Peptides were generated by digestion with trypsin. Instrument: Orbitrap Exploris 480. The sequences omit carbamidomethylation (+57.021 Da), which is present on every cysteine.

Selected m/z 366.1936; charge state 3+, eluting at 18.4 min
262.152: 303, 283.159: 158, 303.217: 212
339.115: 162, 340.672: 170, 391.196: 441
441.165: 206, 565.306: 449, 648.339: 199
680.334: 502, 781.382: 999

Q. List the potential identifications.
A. {"TTITDFDRK": "near certain"}

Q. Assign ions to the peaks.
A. y2 303.217, y4 565.306, y4 2+ 283.159, y5 680.334, y5 2+ 340.672, y6 781.382, y6 2+ 391.196

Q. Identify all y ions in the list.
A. y2, y4, y5 and y6.

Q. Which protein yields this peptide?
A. Mechanosensitive channel MscK (mscK, P77338), residues 969 to 977.

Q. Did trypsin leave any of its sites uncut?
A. Missed sites: 1, after R8.

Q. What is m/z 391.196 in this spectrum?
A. Peak at m/z 391.196, assigned y6 2+: the last 6 residues (TDFDRK), charge 2+.